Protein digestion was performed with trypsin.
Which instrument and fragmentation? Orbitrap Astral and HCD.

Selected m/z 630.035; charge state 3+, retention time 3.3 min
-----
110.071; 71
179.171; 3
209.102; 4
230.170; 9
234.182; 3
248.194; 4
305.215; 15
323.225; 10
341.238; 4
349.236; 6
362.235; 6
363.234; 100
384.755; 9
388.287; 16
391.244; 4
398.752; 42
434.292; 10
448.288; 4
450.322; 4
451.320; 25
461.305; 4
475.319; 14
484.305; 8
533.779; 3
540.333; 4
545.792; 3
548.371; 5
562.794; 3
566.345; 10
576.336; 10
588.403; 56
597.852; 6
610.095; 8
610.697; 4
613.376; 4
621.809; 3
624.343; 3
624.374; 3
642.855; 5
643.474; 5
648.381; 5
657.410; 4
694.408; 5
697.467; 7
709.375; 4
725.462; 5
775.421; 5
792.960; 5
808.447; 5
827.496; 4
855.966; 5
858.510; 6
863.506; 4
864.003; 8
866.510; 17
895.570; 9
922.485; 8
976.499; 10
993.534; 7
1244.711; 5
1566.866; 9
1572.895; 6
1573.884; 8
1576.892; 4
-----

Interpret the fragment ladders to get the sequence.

A precursor at m/z 630.035 with charge 3+ means a neutral mass of 1887.083 Da.

y ions: C-terminus first, starting mass water plus a proton (19.018):
y1 451.320: +432.302 = K(+304.21)
y2 566.345: +115.025 = D
y3 694.408: +128.063 = Q
y4 808.447: +114.039 = N
y5 922.485: +114.038 = N
y6 993.534: +71.049 = A
What remains between the final y ion and the whole peptide (MH+)? 894.56 = a gap that this step does not resolve

b series (read from the N-terminus; start 1.007, a proton):
b1 362.235: +361.228 = G with the terminal +304.21
b2 475.319: +113.084 = L/I
b3 588.403: +113.084 = L/I
b4 725.462: +137.059 = H
b6 895.570: +170.108 = tentatively A + V, or G + L/I, order unknown

These steps get as far as (tmtpro)-GLLH<gap 170.108>ANNQDK(tmtpro), leaving the gaps open. Any L could be I.

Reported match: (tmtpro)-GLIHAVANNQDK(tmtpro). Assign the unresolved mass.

AV weighs 170.106, for the gap of 170.108.
Its calculated mass is 1887.082 Da, and the precursor gives 1887.083.

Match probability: 0.99
Identified fragments: 110.071 imm. H, 209.102 int. HA, 305.215 cleaved tag, 362.235 b1, 363.234 b4^2, 398.752 b5^2, 434.292 y1-NH3, 448.288 b6^2, 451.320 y1, 475.319 b2, 566.345 y2, 588.403 b3, 597.852 b9^2, 694.408 y3, 697.467 a4, 725.462 b4, 808.447 y4, 895.570 b6, 922.485 y5, 976.499 y6-NH3, 993.534 y6